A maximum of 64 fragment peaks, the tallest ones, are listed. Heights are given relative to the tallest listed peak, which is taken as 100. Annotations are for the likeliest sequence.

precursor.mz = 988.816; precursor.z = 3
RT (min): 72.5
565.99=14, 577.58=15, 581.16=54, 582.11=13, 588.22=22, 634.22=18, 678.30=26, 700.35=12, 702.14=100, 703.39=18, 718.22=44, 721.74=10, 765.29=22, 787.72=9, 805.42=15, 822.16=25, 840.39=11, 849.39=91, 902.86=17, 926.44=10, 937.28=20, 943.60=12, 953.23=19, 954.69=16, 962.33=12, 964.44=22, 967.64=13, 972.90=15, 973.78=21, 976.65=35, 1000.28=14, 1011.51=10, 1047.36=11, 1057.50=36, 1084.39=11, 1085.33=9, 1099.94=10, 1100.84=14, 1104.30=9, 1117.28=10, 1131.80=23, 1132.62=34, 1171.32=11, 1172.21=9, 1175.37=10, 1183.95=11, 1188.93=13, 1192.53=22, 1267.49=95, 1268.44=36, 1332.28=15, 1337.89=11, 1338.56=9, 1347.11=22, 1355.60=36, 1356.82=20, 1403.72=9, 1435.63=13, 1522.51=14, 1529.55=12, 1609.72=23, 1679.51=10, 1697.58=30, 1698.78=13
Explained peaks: 581.16 [y5], 765.29 [y7], 822.16 [y8], 937.28 [y9], 1084.39 [y10], 1171.32 [y11], 1355.60 [y13], 678.30 [y13 2+], 721.74 [y14 2+], 1529.55 [y15], 1697.58 [y17], 849.39 [y17 2+], 1011.51 [y21 2+], 1131.80 [y24 2+], 1188.93 [y25 2+], 588.22 [b4], 702.14 [b5], 1000.28 [b9], 1057.50 [b10], 1267.49 [b12], 1435.63 [b14], 718.22 [b14 2+], 1522.51 [b15], 1609.72 [b16], 805.42 [b16 2+], 1192.53 [b24 2+], 1347.11 [b27 2+], 840.39 [y17-H2O 2+], 582.11 [y5 13C], 1085.33 [y10 13C], 1172.21 [y11 13C], 1268.44 [b12 13C]
Top candidate: [TMT6plex]-GGPFNPGSGGPLPASSPSSFDGPSPPDPR
Match probability: 99%
Could also be: -
Modified residues: a TMT 6/10/11-plex tag on the N-terminus; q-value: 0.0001; Protein: SH3 and multiple ankyrin repeat domains protein 1 (Shank1, D3YZU1); Position in protein: 959-987; Neutral mass: 2963.426 Da

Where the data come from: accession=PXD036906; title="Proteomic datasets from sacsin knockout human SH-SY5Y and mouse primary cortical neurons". This sample is of Mus musculus origin. Digestion: trypsin. Fragmentation technique: CID. The fragment scans are low resolution (about ±0.5 m/z).